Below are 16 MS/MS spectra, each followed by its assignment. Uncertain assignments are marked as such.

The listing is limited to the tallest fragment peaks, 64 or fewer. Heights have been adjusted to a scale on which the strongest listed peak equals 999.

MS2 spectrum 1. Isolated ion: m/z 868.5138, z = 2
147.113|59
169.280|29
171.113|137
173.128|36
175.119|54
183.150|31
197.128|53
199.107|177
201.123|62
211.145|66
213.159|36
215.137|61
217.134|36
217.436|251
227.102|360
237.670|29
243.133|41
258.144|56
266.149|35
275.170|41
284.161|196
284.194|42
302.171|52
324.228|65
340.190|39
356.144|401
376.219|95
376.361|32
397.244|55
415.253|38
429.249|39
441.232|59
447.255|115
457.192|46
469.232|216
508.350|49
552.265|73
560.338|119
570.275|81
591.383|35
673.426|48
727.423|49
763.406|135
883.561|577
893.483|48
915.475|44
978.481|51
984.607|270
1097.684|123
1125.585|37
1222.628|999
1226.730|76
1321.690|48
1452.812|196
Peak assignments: 147.113 y1, 171.113 b2, 258.144 y2-NH3, 275.170 y2, 284.194 b3, 324.228 int LLP, 356.144 int PEE, 376.219 y3, 429.249 y4-H2O, 441.232 int ELTP, 447.255 y4, 469.232 int LPEE, 508.350 int PLILA, 560.338 y5, 570.275 int PEELT, 673.426 y6, 883.561 y8, 984.607 y9, 1097.684 y10, 1226.730 y11, 1452.812 y13
Candidate: GLLPEELTPLILATQK
ID confidence: 99%
Explained intensity: 46%
Bond coverage: 12 of 15
Organism: Homo sapiens

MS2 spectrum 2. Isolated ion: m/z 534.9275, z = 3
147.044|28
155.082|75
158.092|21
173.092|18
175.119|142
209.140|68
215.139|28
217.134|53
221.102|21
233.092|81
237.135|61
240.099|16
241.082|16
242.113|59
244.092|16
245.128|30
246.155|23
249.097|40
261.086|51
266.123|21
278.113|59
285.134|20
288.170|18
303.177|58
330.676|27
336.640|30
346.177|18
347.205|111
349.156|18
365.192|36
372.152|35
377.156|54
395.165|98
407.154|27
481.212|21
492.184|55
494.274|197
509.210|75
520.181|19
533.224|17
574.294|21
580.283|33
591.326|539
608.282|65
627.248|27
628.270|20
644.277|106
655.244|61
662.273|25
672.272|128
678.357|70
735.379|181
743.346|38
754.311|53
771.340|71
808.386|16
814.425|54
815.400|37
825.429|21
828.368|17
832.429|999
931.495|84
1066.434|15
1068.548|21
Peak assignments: 155.082 int PG, 158.092 y1-NH3, 173.092 int TA, 175.119 y1, 209.140 int HV-CO, 217.134 int PF-CO, 237.135 int HV, 242.113 int PGS, 244.092 int NE, 245.128 int PF, 246.155 y2, 261.086 b2-NH3, 266.123 int QH, 278.113 b2, 330.676 y6-H2O^2+, 336.640 b5^2+, 346.177 int PFT, 347.205 y3, 365.192 int QHV, 372.152 int NEQ, 377.156 int EQH-H2O, 395.165 int EQH, 407.154 b3, 494.274 y4, 509.210 int NEQH, 574.294 y5-NH3, 591.326 y5, 644.277 a5, 655.244 b5-NH3, 672.272 b5, 678.357 y6, 735.379 y7, 743.346 a6, 754.311 b6-NH3, 771.340 b6, 814.425 y8-H2O, 815.400 y8-NH3, 832.429 y8, 931.495 y9, 1068.548 y10
Candidate: YNEQHVPGSPFTAR
ID confidence: 99%
Explained intensity: 85%
Bond coverage: 12 of 13
Organism: Homo sapiens

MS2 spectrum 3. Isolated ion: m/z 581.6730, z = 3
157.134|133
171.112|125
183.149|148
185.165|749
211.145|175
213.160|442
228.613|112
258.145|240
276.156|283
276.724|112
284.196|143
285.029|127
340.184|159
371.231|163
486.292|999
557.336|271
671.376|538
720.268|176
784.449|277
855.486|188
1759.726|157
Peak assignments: 171.112 int LG, 183.149 int PI-CO, 185.165 a2, 211.145 int PI, 213.160 b2, 258.145 y2-H2O, 276.156 y2, 284.196 int LGL, 340.184 int PIE, 371.231 y3-H2O, 486.292 y4, 557.336 y5, 671.376 y6, 784.449 y7, 855.486 y8
Candidate: LVLGLSFSAALNAPIEK
ID confidence: 90%
Explained intensity: 86%
Bond coverage: 7 of 16
Organism: Homo sapiens

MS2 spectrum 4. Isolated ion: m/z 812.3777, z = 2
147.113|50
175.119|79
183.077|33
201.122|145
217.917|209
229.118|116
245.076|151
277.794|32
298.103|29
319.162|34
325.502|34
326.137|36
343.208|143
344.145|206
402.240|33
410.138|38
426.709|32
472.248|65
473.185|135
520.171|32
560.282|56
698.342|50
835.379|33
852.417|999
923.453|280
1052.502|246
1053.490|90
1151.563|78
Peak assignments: 175.119 y1, 201.122 a2, 229.118 b2, 245.076 int DE, 326.137 b3-H2O, 343.208 y3, 344.145 b3, 426.709 y8^2+, 472.248 y4, 473.185 b4, 698.342 y6, 835.379 y8-NH3, 852.417 y8, 923.453 y9, 1052.502 y10, 1151.563 y11
Candidate: DLDEVEAPGPEEPAR
ID confidence: 99%
Explained intensity: 81%
Bond coverage: 10 of 14
Organism: Homo sapiens

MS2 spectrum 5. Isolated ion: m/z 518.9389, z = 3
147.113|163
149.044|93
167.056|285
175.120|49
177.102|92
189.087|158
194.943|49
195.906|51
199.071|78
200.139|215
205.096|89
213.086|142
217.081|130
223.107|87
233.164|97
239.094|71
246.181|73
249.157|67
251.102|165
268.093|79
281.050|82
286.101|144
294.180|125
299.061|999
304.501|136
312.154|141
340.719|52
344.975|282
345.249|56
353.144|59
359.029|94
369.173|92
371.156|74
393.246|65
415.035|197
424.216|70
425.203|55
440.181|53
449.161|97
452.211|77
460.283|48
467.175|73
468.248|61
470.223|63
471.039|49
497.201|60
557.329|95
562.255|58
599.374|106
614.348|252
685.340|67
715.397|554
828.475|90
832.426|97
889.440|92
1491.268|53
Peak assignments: 147.113 y1, 189.087 a2, 199.071 b2-H2O, 217.081 b2, 246.181 y2, 286.101 b3-H2O, 312.154 int PDV, 345.249 y3, 369.173 int GPDV, 371.156 int TGPD, 449.161 b4-H2O, 467.175 b4, 557.329 y5, 562.255 b5-H2O, 614.348 y6, 715.397 y7, 828.475 y8
Candidate: DTSYLFITGPDVVK
ID confidence: 99%
Explained intensity: 33%
Bond coverage: 9 of 13
Organism: Homo sapiens

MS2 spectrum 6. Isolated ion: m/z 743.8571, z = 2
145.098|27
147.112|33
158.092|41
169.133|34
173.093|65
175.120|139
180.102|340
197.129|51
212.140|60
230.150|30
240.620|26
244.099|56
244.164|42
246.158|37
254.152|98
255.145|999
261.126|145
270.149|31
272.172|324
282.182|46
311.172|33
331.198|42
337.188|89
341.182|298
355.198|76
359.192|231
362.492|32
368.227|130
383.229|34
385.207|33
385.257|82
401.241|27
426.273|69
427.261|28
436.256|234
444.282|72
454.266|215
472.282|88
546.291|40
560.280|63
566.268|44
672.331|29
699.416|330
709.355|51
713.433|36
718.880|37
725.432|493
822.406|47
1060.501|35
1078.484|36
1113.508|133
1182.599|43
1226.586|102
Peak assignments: 147.112 y1, 197.129 b2-CH4SO, 244.164 y2, 261.126 b2, 331.198 y3, 546.291 y5, 709.355 y6, 1113.508 y10, 1226.586 y11
Candidate: LM[+15.9949]LSTSEYSQSPK
ID confidence: 90%
Explained intensity: 11%
Bond coverage: 7 of 12
Organism: Homo sapiens

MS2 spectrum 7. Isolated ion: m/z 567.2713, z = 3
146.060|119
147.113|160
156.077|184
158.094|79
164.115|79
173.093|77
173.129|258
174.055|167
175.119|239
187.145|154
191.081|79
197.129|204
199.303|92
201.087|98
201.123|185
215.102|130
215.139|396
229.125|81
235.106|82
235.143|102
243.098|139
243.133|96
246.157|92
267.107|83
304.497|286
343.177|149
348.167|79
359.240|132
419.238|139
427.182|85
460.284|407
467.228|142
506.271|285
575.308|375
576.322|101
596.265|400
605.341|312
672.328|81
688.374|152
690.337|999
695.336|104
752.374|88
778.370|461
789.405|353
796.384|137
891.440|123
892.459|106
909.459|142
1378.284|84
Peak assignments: 158.094 y1-NH3, 175.119 y1, 215.139 a2, 243.133 b2, 419.238 y3, 506.271 y4, 605.341 y5, 688.374 y6-CH4SO, 752.374 y6, 891.440 y8-NH3
Candidate: EIAEEYGGVM[+15.9949]VSFPR
ID confidence: 90%
Explained intensity: 21%
Bond coverage: 6 of 14
Organism: Homo sapiens

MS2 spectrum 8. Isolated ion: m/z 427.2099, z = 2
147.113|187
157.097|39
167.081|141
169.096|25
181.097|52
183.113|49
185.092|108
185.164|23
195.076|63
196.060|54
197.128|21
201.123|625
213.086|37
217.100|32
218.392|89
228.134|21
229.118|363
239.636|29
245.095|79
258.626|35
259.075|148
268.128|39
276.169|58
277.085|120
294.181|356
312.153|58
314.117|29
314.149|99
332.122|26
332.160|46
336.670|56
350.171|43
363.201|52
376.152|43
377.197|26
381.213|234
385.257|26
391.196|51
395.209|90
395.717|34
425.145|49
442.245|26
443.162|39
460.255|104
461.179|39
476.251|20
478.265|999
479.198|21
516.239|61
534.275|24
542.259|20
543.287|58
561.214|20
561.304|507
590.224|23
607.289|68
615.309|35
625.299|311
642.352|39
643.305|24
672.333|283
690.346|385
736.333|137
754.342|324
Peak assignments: 147.113 y1, 157.097 int PS-CO, 167.081 int PS-H2O, 185.092 int PS, 201.123 a2, 217.100 int M[+15.9949]P-CO, 229.118 b2, 239.636 y4^2+, 245.095 int M[+15.9949]P, 259.075 int EM[+15.9949]-H2O, 276.169 y2-H2O, 277.085 int EM[+15.9949], 294.181 y2, 312.153 b3-CH4SO, 314.149 int PSF-H2O, 332.160 int PSF, 363.201 y3-H2O, 376.152 b3, 381.213 y3, 395.209 prec-CH4SO^2+, 460.255 y4-H2O, 478.265 y4, 479.198 int M[+15.9949]PSF, 561.304 y5-CH4SO, 607.289 y5-H2O, 625.299 y5, 643.305 b6-CH4SO, 690.346 y6-CH4SO, 736.333 y6-H2O, 754.342 y6
Candidate: VEM[+15.9949]PSFK
ID confidence: 99%
Explained intensity: 79%
Bond coverage: 6 of 6
Organism: Homo sapiens

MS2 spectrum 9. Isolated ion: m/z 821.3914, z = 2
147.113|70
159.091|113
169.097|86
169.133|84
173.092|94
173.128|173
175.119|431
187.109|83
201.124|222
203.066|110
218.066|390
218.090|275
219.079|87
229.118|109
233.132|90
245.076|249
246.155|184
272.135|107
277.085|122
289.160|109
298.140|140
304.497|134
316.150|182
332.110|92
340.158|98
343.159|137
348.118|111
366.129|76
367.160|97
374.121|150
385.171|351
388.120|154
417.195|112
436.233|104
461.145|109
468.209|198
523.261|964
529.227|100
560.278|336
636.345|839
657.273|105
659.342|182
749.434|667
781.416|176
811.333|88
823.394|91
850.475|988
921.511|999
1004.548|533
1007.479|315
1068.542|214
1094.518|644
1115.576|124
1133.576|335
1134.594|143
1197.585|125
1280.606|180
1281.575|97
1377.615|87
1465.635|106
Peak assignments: 173.092 int AT, 173.128 a2, 175.119 y1, 201.124 b2, 203.066 int SD, 219.079 int M[+15.9949]A, 245.076 int DE, 272.135 y2-NH3, 277.085 int EM[+15.9949], 289.160 y2, 298.140 b3-H2O, 316.150 b3, 332.110 int SDE, 374.121 int DEE, 436.233 y3, 523.261 y4, 636.345 y5, 657.273 b6-CH4SO, 749.434 y6, 850.475 y7, 921.511 y8, 1004.548 y9-CH4SO, 1068.542 y9, 1197.585 y10
Candidate: LSDEEM[+15.9949]ATILSFNR
ID confidence: 99%
Explained intensity: 56%
Bond coverage: 12 of 13

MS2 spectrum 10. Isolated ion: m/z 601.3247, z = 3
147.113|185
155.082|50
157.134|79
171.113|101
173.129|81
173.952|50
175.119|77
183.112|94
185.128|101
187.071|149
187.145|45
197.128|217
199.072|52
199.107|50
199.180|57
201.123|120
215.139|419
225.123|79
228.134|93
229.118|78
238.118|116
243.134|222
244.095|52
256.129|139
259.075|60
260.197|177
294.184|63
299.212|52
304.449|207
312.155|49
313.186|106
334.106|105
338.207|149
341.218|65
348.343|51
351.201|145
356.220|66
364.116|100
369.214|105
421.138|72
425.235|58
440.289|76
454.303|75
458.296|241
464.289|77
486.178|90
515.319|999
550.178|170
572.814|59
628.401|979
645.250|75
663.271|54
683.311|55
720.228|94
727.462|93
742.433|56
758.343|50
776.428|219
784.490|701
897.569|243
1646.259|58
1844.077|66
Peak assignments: 147.113 y1, 155.082 int GP, 171.113 int LG, 173.129 int IS-CO, 183.112 int IS-H2O, 187.071 int GE, 199.107 int PT, 201.123 int IS, 215.139 a2, 225.123 b2-H2O, 238.118 int GPT-H2O, 243.134 b2, 256.129 int GPT, 260.197 y2, 334.106 int EM[+15.9949]G, 338.207 b3-H2O, 356.220 b3, 364.116 int SEM[+15.9949], 369.214 int LGPT, 421.138 int SEM[+15.9949]G, 425.235 b4-H2O, 440.289 y4-H2O, 458.296 y4, 515.319 y5, 628.401 y6, 758.343 b7-H2O, 784.490 y8, 897.569 y9
Candidate: EIISEM[+15.9949]GELGVLGPTIK
ID confidence: 99%
Explained intensity: 67%
Bond coverage: 9 of 16
Organism: Homo sapiens

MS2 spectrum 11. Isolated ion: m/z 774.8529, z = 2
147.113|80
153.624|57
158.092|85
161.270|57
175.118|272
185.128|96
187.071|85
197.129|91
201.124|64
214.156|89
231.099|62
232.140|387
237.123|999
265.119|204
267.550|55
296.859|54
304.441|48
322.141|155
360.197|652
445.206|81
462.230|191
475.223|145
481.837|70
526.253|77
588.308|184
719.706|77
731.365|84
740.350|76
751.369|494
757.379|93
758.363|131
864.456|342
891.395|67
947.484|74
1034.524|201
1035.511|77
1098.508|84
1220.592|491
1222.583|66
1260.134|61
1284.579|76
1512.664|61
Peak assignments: 158.092 y1-NH3, 175.118 y1, 187.071 int GE, 237.123 a2, 265.119 b2, 322.141 b3, 360.197 y3, 475.223 y4, 588.308 y5, 751.369 y6, 864.456 y7, 947.484 y8-CH4SO, 1034.524 y9-CH4SO, 1098.508 y9, 1220.592 y11-CH4SO, 1284.579 y11
Candidate: TYGESM[+15.9949]LYLDGQR
ID confidence: 99%
Explained intensity: 66%
Bond coverage: 9 of 12
Organism: Homo sapiens

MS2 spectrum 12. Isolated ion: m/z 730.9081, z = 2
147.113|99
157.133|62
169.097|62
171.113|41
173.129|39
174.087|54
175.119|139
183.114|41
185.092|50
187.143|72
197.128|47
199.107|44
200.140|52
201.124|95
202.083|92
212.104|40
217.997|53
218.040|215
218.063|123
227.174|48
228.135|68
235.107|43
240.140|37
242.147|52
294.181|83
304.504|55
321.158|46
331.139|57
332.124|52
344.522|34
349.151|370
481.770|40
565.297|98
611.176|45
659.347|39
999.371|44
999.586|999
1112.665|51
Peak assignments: 171.113 int PT-CO, 174.087 a2, 175.119 y1, 199.107 int PT, 202.083 b2, 235.107 int SF, 321.158 a3, 331.139 b3-H2O, 332.124 b3-NH3, 349.151 b3, 999.586 y9, 1112.665 y10
Candidate: NSFIPTEVSVLVR
ID confidence: 90%
Explained intensity: 54%
Bond coverage: 4 of 12
Organism: Homo sapiens

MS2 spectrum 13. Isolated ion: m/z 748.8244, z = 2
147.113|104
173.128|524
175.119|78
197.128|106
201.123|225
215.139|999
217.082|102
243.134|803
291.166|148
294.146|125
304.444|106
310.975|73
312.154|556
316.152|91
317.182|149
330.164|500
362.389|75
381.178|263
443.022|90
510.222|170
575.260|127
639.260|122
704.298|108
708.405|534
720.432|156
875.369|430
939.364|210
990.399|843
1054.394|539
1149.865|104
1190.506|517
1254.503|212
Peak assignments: 147.113 y1, 173.128 int SI-CO, 201.123 int SI, 215.139 a2, 217.082 int ES, 243.134 b2, 294.146 y2, 312.154 b3-H2O, 317.182 y3-CH4SO, 330.164 b3, 381.178 y3, 510.222 y4, 575.260 y5-CH4SO, 639.260 y5, 875.369 y8-CH4SO, 939.364 y8, 990.399 y9-CH4SO, 1054.394 y9, 1190.506 y11-CH4SO, 1254.503 y11
Candidate: LESIDGNEEESM[+15.9949]K
ID confidence: 99%
Explained intensity: 82%
Bond coverage: 9 of 12
Organism: Homo sapiens

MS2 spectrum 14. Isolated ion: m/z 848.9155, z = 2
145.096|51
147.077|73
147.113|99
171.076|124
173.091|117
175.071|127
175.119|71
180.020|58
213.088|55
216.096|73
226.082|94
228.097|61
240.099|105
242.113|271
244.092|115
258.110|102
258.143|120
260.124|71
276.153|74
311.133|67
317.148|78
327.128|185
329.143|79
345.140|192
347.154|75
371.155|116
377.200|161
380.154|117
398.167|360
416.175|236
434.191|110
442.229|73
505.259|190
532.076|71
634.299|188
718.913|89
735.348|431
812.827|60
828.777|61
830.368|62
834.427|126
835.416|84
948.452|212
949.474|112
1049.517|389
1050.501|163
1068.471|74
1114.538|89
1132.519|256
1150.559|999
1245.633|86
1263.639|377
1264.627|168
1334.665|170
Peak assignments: 145.096 int TA-CO, 147.077 a2, 147.113 y1, 173.091 int TA, 175.071 b2, 216.096 int TN, 240.099 int EQ-H2O, 242.113 int STA-H2O, 244.092 b3-H2O, 258.110 int EQ, 258.143 y2-H2O, 260.124 int STA, 276.153 y2, 345.140 b4-H2O, 347.154 int SSTA, 377.200 y3, 416.175 b5-H2O, 434.191 b5, 505.259 y4, 634.299 y5, 735.348 y6, 834.427 y7, 948.452 y8, 1049.517 y9, 1150.559 y10, 1245.633 y11-H2O, 1263.639 y11, 1334.665 y12
Candidate: SSSTALTTNVTEQTEK
ID confidence: 99%
Explained intensity: 65%
Bond coverage: 13 of 15
Organism: Homo sapiens

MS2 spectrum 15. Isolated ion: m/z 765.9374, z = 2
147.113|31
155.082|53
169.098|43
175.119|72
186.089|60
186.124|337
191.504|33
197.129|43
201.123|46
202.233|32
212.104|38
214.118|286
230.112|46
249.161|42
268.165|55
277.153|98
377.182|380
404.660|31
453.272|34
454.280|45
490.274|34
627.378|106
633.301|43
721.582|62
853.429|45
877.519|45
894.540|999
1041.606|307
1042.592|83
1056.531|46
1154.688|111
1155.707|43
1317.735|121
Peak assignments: 155.082 int PG, 175.119 y1, 186.124 a2, 214.118 b2, 249.161 int YL-CO, 268.165 int PGI, 277.153 int YL, 377.182 b3, 453.272 int IPEL, 627.378 y5, 877.519 y8-NH3, 894.540 y8, 1041.606 y9, 1154.688 y10
Candidate: NVYLFPGIPELLR
ID confidence: 99%
Explained intensity: 76%
Bond coverage: 6 of 12
Organism: Homo sapiens

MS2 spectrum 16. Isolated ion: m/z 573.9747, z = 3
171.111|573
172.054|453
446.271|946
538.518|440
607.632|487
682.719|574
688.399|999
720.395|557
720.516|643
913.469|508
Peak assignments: 171.111 b2, 446.271 y4
Candidate: AVEDYGRNIKQLASR
ID confidence: 60%

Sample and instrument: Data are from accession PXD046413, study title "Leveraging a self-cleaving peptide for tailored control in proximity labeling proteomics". Source organism: Homo sapiens. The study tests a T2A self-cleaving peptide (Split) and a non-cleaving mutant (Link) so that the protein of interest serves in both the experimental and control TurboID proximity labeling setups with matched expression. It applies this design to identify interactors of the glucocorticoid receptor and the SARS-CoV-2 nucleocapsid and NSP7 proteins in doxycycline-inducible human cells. Proteins were subjected to digestion with trypsin. Spectra from Q Exactive HF. Note that fragments of known charge are reported as if singly charged.